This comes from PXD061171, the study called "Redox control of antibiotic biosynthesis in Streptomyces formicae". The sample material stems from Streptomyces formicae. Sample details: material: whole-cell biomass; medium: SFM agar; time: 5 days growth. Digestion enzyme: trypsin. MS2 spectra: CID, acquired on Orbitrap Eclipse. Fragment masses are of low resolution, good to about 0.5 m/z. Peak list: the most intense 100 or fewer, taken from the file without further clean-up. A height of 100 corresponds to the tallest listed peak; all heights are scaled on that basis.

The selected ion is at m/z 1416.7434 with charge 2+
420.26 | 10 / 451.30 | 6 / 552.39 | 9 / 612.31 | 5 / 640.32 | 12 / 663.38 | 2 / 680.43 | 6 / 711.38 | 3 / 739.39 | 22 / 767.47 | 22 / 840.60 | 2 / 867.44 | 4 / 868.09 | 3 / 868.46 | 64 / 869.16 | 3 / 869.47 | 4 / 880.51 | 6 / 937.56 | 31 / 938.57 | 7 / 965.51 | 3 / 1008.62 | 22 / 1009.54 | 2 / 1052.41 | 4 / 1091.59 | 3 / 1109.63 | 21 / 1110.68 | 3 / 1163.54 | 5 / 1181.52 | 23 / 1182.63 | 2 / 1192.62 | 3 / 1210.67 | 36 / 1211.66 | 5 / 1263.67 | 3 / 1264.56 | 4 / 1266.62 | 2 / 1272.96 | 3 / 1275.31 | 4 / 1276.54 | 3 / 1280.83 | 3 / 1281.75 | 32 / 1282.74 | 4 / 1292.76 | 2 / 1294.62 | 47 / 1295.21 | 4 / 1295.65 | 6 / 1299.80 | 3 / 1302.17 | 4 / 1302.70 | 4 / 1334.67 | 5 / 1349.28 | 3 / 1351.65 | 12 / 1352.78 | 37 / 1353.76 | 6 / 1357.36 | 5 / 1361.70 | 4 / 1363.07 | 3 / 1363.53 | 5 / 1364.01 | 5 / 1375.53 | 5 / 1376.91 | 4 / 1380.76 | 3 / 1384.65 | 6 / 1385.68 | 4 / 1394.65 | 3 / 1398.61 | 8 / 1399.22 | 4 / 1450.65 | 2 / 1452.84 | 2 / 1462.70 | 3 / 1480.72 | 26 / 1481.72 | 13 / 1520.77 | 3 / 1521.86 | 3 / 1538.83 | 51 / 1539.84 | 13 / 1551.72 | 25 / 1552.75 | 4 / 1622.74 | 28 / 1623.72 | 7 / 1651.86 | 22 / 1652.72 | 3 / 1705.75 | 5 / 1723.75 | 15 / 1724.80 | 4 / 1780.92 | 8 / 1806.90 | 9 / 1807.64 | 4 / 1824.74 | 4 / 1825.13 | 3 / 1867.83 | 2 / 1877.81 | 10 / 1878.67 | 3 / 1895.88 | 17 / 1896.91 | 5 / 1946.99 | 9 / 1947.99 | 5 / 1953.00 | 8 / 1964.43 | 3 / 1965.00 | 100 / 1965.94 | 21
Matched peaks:
| m/z | ion |
|---|---|
| 451.30 | y1 |
| 552.39 | y2 |
| 680.43 | y3 |
| 767.47 | y4 |
| 880.51 | y5 |
| 937.56 | y6 |
| 1008.62 | y7 |
| 1109.63 | y8 |
| 1210.67 | y9 |
| 1281.75 | y10 |
| 1352.78 | y11 |
| 1538.83 | y13 |
| 1651.86 | y14 |
| 1780.92 | y15 |
| 1965.00 | y17 |
| 420.26 | b1 |
| 640.32 | b3 |
| 739.39 | b4 |
| 868.46 | b5 |
| 965.51 | b6 |
| 1052.41 | b7 |
| 1181.52 | b8 |
| 1294.62 | b9 |
| 1351.65 | b10 |
| 1480.72 | b11 |
| 1551.72 | b12 |
| 1622.74 | b13 |
| 1723.75 | b14 |
| 1824.74 | b15 |
| 1895.88 | b16 |
| 1953.00 | b17 |
| 663.38 | y3-NH3 |
| 1091.59 | y8-H2O |
| 1192.62 | y9-H2O |
| 1263.67 | y10-H2O |
| 1520.77 | y13-H2O |
| 1946.99 | y17-H2O |
| 1163.54 | b8-H2O |
| 1462.70 | b11-H2O |
| 1705.75 | b14-H2O |
| 1806.90 | b15-H2O |
| 1877.81 | b16-H2O |
| 612.31 | a3 |
| 711.38 | a4 |
| 1266.62 | a9 |
| 938.57 | y6 isotope |
| 1009.54 | y7 isotope |
| 1110.68 | y8 isotope |
| 1182.63 | b8 isotope |
| 1211.66 | y9 isotope |
| 1282.74 | y10 isotope |
| 1353.76 | y11 isotope |
| 1539.84 | y13 isotope |
| 1552.75 | b12 isotope |
| 1623.72 | b13 isotope |
| 1652.72 | y14 isotope |
| 1724.80 | b14 isotope |
| 1878.67 | b16-H2O isotope |
| 1896.91 | b16 isotope |
| 1965.94 | y17 isotope |
First choice: (+304.21)-DGYVEPSEIGEAATTAGLSQTK(+304.21)
Posterior probability: 99%
Modified residues: a TMTpro tag on the N-terminus and a TMTpro tag on K22 | Molecular formula: C110[13C]14H200N26[15N]4O44 | Precursor error: +1.3 ppm | Share of listed intensity explained: 85% | Bonds covered: 20 of 21 | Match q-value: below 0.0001